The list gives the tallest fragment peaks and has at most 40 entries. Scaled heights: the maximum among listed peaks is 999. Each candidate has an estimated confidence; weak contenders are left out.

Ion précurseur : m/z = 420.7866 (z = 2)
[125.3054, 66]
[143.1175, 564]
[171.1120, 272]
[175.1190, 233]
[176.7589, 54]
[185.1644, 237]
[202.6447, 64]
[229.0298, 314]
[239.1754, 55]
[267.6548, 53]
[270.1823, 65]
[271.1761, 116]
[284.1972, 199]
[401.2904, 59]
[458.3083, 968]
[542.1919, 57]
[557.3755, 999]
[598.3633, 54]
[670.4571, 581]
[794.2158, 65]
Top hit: GLLVGILR
Confidence in the match: toss-up
Next best: GLIVGIIR, toss-up
Leucine and isoleucine cannot be told apart here.
Precursor neutral mass: 839.559 Da
What each peak is (top candidate):
[125.3054, 66] ?
[143.1175, 564] a2
[171.1120, 272] b2
[175.1190, 233] y1
[176.7589, 54] ?
[185.1644, 237] ?
[202.6447, 64] ?
[229.0298, 314] ?
[239.1754, 55] ?
[267.6548, 53] ?
[270.1823, 65] internal LVG
[271.1761, 116] y2-NH3
[284.1972, 199] b3
[401.2904, 59] y3
[458.3083, 968] y4
[542.1919, 57] ?
[557.3755, 999] y5
[598.3633, 54] ?
[670.4571, 581] y6
[794.2158, 65] ?

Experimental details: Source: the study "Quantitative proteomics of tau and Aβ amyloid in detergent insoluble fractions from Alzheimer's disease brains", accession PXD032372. Sampled organism(s): Homo sapiens. The proteins were cleaved with trypsin. The fragmentation method was HCD, and the measurements were made on Orbitrap Eclipse.